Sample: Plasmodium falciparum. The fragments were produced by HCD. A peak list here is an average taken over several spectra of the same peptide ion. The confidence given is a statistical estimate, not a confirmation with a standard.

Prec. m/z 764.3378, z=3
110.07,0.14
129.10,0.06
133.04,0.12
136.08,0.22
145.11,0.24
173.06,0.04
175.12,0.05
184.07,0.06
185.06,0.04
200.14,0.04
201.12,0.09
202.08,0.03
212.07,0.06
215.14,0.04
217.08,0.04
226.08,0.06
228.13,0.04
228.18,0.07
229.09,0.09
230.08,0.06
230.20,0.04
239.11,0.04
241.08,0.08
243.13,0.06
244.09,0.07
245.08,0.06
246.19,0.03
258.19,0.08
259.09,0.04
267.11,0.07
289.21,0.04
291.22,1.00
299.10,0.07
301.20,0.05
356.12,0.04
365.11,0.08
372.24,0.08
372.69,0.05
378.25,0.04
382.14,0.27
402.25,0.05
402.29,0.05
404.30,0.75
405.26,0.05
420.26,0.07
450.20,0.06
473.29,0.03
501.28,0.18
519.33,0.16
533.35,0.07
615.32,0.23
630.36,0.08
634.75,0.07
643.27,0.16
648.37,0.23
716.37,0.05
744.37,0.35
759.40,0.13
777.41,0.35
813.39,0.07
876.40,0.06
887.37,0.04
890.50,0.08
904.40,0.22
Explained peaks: 291.22 [y1] | 404.30 [y2] | 519.33 [y3] | 648.37 [y4] | 777.41 [y5] | 890.50 [y6] | 258.19 [b1] | 372.24 [b2] | 501.28 [b3] | 615.32 [b4] | 744.37 [b5] | 904.40 [b6] | 630.36 [y4-H2O] | 759.40 [y5-H2O] | 887.37 [b6-NH3] | 230.20 [a1] | 473.29 [a3] | 716.37 [a5] | 876.40 [a6] | 202.08 [internal ND-CO] | 215.14 [internal IE-CO] | 217.08 [internal ED-CO] | 226.08 [internal NE-H2O] | 230.08 [internal ND] | 241.08 [internal EE-H2O] | 243.13 [internal IE] | 244.09 [internal NE] | 245.08 [internal ED] | 259.09 [internal EE] | 133.04 [Imm-C(cam)] | 145.11 [whole tag]
First choice: [iTRAQ4plex]-INENEC[Carbamidomethyl]TS[Phospho]NDIEEDIK[iTRAQ4plex], 75%; alternatively [iTRAQ4plex]-INENEC[Carbamidomethyl]T[Phospho]SNDIEEDIK[iTRAQ4plex], 20%